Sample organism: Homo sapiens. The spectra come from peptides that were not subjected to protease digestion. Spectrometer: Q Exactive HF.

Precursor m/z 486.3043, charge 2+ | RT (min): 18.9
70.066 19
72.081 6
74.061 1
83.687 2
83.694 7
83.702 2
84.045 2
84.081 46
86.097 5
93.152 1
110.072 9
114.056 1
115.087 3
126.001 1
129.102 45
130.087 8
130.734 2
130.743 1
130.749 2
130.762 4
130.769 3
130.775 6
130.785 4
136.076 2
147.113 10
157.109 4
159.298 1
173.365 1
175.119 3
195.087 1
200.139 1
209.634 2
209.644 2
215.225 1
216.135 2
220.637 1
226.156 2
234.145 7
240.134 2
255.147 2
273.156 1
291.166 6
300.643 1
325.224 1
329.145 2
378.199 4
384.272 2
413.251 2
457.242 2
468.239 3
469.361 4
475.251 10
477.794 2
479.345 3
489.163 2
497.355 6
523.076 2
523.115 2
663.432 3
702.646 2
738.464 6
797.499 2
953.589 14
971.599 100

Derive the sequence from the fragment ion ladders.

The precursor is at m/z 486.3043, its charge is 2+, and its neutral mass is 970.594 Da.

Reading from the C-terminal end, the y series starts at water plus a proton (19.018):
y1 147.113: +128.095 = K
y2 234.145: +87.032 = S
y3 291.166: +57.021 = G
y4 378.199: +87.033 = S
y5 475.251: +97.052 = P
Final y -> MH+: 496.35 = an unassigned stretch

For the b series, read from the N-terminus and start from a proton (1.007):
b? 384.272: +383.265 = an unassigned stretch
b? 497.355: +113.083 = L/I
b? 738.464: +241.109 = an unassigned stretch
Last b ion to whole peptide (MH+, less water): 215.13 = tentatively K + S, order unknown

From these steps alone: [383.265 Da]LPSGSK. Mass does not tell L from I, so L stands for either.

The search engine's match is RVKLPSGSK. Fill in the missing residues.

Gap 383.265 -> RVK (383.264)
Calculated mass 970.592 Da; observed 970.594 Da.

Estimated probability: 99%
Marked peaks:
mz,ion
70.066,P immonium
72.081,V immonium
84.081,K-17 immonium
86.097,L/I immonium
129.102,y1-18
130.087,y1-17
147.113,y1
216.135,y2-18
234.145,y2
273.156,y3-18
291.166,y3
329.145,int. PSGS
378.199,y4
384.272,b3
413.251,b8^2+
457.242,y5-18
469.361,a4
475.251,y5
477.794,precursor-17^2+
479.345,b4-18
497.355,b4
663.432,b6-18
738.464,b7
971.599,precursor